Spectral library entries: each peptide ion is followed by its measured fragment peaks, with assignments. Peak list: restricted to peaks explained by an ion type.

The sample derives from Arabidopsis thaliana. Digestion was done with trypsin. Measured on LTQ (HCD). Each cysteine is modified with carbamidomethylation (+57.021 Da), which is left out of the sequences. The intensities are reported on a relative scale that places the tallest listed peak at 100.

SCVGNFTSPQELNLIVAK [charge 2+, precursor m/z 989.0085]
• 101.071|18 (immonium Q)
• 120.081|28 (immonium F)
• 129.102|52 (y_1-H2O)
• 130.086|17 (y_1-NH3)
• 133.042|9 (immonium C(cam))
• 147.113|39 (y_1)
• 200.139|18 (y_2-H2O)
• 201.123|15 (y_2-NH3)
• 218.150|43 (y_2)
• 220.074|10 (a_2)
• 248.069|100 (b_2)
• 271.139|15 (internal VGN)
• 313.149|13 (internal SPQ)
• 317.218|59 (y_3)
• 319.140|12 (a_3)
• 347.135|28 (b_3)
• 355.158|12 (internal PQE)
• 404.157|13 (b_4)
• 430.302|29 (y_4)
• 468.247|12 (internal PQEL)
• 501.174|27 (b_5-NH3)
• 518.201|13 (b_5)
• 543.384|10 (y_5)
• 562.835|10 (y_10^2+)
• 582.285|9 (internal PQELN)
• 647.265|9 (b_6-H2O)
• 648.243|14 (b_6-NH3)
• 657.428|20 (y_6)
• 665.267|23 (b_6)
• 770.508|11 (y_7)
• 899.553|9 (y_8)
• 980.486|9 (parent-NH3^2+)
• 1124.668|92 (y_10)
• 1211.696|50 (y_11)
• 1312.748|52 (y_12)
• 1459.812|17 (y_13)
• 1630.868|12 (y_15)
Match confidence: almost certain

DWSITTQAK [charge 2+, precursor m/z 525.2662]
• 101.071|23 (immonium Q)
• 129.102|65 (y_1-H2O)
• 130.086|30 (y_1-NH3)
• 147.113|54 (y_1)
• 159.091|64 (immonium W)
• 200.139|8 (y_2-H2O)
• 201.123|22 (y_2-NH3)
• 218.152|10 (y_2)
• 274.118|100 (a_2)
• 284.104|27 (b_2-H2O)
• 302.113|38 (b_2)
• 329.181|16 (y_3-NH3)
• 365.710|10 (y_7-H2O^2+)
• 371.133|12 (b_3-H2O)
• 447.257|17 (y_4)
• 548.305|39 (y_5)
• 661.390|17 (y_6)
• 748.419|76 (y_7)
Match confidence: almost certain

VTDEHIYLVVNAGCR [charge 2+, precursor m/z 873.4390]
• 101.071|6 (internal AG-CO)
• 110.071|29 (immonium H)
• 129.066|6 (internal AG)
• 136.075|5 (immonium Y)
• 173.128|6 (a_2)
• 175.119|18 (y_1)
• 201.122|7 (b_2)
• 223.155|9 (internal HI-CO)
• 249.099|7 (internal EH-H2O)
• 251.150|12 (internal HI)
• 267.108|15 (internal EH)
• 298.139|4 (b_3-H2O)
• 380.195|8 (internal EHI)
• 382.135|10 (internal DEH)
• 392.170|7 (y_3)
• 463.208|5 (y_4)
• 483.181|8 (internal TDEH)
• 495.223|4 (internal DEHI)
• 554.255|29 (a_5)
• 564.236|6 (b_5-H2O)
• 577.250|17 (y_5)
• 582.251|62 (b_5)
• 651.341|18 (y_11^2+)
• 667.339|14 (a_6)
• 676.319|29 (y_6)
• 695.335|46 (b_6)
• 715.866|7 (y_12^2+)
• 773.373|4 (y_13^2+)
• 775.386|33 (y_7)
• 823.897|6 (y_14^2+)
• 824.405|7 (y_14^2+ isotope)
• 858.397|16 (b_7)
• 864.427|14 (parent-H2O^2+)
• 888.471|37 (y_8)
• 971.486|10 (b_8)
• 1034.507|6 (y_9-NH3)
• 1051.533|100 (y_9)
• 1070.544|6 (b_9)
• 1164.617|41 (y_10)
• 1430.716|9 (y_12)
Match confidence: almost certain

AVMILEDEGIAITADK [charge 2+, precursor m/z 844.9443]
• 104.053|38 (immonium M)
• 129.102|14 (y_1-H2O)
• 143.118|40 (a_2)
• 147.113|13 (y_1)
• 171.113|56 (b_2)
• 262.139|18 (y_2)
• 302.152|100 (b_3)
• 333.178|13 (y_3)
• 387.241|12 (a_4)
• 415.239|35 (b_4)
• 434.225|45 (y_4)
• 547.308|15 (y_5)
• 618.345|30 (y_6)
• 788.455|18 (y_8)
• 917.490|11 (y_9)
• 1032.520|25 (y_10)
• 1161.561|36 (y_11)
• 1274.649|39 (y_12)
• 1387.722|11 (y_13)
Match confidence: almost certain

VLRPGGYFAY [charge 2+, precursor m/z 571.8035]
• 120.081|100 (immonium F)
• 136.075|81 (immonium Y)
• 182.081|59 (y_1)
• 185.164|13 (a_2)
• 213.159|6 (b_2)
• 253.117|20 (y_2)
• 369.259|8 (b_3)
• 445.746|6 (b_8^2+)
• 743.422|22 (b_7)
• 862.488|19 (a_8)
• 890.486|25 (b_8)
• 933.534|15 (a_9)
• 961.522|16 (b_9)
Match confidence: almost certain